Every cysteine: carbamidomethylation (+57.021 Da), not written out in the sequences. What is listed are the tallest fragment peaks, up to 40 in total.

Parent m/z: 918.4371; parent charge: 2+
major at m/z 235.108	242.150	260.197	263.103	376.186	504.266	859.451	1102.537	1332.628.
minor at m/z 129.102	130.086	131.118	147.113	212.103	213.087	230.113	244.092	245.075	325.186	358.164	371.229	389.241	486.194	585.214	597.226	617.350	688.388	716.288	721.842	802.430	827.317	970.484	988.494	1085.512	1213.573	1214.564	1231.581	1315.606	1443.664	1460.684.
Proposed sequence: DFLQTENEGNAIDELK
Conf.: 0.99
Lower-ranked matches: none close
Modified residues: none
Formula: C78H122N20O31
Calculated monoisotopic mass: 1834.8585 Da
Precursor error: +0.6 ppm
Intensity explained: 86%
Cleavages seen: 13 of 15
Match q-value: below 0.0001
Organism: Ovis aries
Order not shown by the fragments: D1-F2, Q4-T5
Annotated peaks: y(1)-18 = 129.102, y(1)-17 = 130.086, y(1) = 147.113, internal QT-18 = 212.103, internal QT = 230.113, a(2) = 235.108, internal LQ = 242.150, internal EN = 244.092, internal DE = 245.075, y(2) = 260.197, b(2) = 263.103, y(3)-18 = 371.229, b(3) = 376.186, y(3) = 389.241, y(4) = 504.266, y(5) = 617.350, y(6) = 688.388, y(13)-18^2+ = 721.842, y(7) = 802.430, y(8) = 859.451, y(9)-18 = 970.484, y(9) = 988.494, y(10)-17 = 1085.512, y(10) = 1102.537, y(11)-18 = 1213.573, y(11)-17 = 1214.564, y(11) = 1231.581, y(13)-17 = 1443.664, y(13) = 1460.684

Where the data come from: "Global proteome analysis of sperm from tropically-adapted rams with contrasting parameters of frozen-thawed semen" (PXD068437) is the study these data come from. Sample origin: Ovis aries. Experimental condition: strain: hair sheep. The digest was prepared with trypsin. Spectra were acquired on Q Exactive Plus.